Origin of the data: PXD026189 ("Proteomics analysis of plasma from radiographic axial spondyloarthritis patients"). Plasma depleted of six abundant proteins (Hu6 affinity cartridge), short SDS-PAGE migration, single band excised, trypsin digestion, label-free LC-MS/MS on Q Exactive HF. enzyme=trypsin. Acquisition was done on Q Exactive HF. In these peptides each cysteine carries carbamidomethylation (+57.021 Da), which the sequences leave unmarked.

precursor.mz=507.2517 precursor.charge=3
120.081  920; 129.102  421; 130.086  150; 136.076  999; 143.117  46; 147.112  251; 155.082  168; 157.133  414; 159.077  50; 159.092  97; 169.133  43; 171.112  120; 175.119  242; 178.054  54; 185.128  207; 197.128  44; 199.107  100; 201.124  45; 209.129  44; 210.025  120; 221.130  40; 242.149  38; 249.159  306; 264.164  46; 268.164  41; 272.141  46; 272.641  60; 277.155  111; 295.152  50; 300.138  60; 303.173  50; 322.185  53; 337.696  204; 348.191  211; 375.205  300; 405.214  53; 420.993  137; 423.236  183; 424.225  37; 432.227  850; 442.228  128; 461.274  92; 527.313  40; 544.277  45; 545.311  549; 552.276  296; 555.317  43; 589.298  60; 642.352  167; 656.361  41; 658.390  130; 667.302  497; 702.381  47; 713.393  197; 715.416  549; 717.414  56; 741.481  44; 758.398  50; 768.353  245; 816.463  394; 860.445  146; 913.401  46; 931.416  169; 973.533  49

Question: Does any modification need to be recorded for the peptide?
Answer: No.

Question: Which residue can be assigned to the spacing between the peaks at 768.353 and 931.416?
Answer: The gap is 163.063, which matches tyrosine (Y), residue mass 163.063.

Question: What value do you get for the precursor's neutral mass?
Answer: 1518.733 Da, i.e. (m/z − 1.00728) × 3.

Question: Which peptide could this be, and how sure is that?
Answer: ALYLQYTDETFR
Match confidence: near certain

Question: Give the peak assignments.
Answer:
  136.076 imm Y
  120.081 imm F
  667.302 y5
  157.133 a2
  552.276 y4
  768.353 y6
  175.119 y1
  348.191 b3
  185.128 b2
  423.236 y3
  931.416 y7
  461.274 b4
  405.214 YLQ internal
  322.185 y2
  913.401 y7-H2O

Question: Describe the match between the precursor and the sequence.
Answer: Referenced to the computed m/z of 507.2524, the error is -1.4 ppm.